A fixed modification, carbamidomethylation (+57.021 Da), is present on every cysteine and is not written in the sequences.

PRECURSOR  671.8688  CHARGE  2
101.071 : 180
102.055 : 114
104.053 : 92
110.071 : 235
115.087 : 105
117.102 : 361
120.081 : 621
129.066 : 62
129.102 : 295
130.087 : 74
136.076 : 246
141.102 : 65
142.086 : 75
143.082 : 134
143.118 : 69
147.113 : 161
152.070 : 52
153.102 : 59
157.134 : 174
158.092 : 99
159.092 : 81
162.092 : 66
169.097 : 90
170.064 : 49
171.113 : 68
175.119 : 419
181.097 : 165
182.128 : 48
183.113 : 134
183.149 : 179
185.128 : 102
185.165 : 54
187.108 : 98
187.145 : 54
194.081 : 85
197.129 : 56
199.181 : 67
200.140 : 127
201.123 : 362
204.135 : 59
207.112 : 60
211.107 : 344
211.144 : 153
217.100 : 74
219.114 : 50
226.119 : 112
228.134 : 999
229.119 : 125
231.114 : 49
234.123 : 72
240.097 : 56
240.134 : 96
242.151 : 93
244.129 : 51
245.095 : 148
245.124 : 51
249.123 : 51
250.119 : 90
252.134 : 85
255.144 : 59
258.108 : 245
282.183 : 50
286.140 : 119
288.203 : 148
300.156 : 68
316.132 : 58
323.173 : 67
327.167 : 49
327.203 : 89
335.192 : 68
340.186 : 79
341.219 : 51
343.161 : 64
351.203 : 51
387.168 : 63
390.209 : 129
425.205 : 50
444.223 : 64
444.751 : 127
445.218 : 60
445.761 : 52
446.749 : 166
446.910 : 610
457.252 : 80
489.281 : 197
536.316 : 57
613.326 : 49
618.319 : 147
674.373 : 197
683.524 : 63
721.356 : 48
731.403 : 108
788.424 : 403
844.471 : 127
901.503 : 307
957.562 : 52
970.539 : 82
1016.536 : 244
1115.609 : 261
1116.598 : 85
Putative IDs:
1. VQVDLGLEVGASR (confidence 0.99)
Modifications: none; Molecular formula: C57H99N17O20; Calculated mass: 1341.7252 Da; Precursor mass error: -1.6 ppm; Matched intensity: 34%; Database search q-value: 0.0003; Residues the ladder does not order: V1-Q2, G10-S12
Peak assignments: 175.119 (y1), 390.209 (y4), 489.281 (y5), 618.319 (y6), 731.403 (y7), 788.424 (y8), 901.503 (y9), 1016.536 (y10), 1115.609 (y11), 228.134 (b2), 327.203 (b3), 158.092 (y1-NH3), 245.124 (y2-NH3), 613.326 (y12-H2O++), 211.107 (b2-NH3), 425.205 (b4-NH3), 200.140 (a2), 286.140 (DLG internal), 300.156 (GLE internal), 343.161 (QVD internal), 101.071 (imm Q), 102.055 (imm E)

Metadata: Enzymatic digestion was performed using trypsin. For these measurements the instrument was Q Exactive and fragmentation was done by HCD.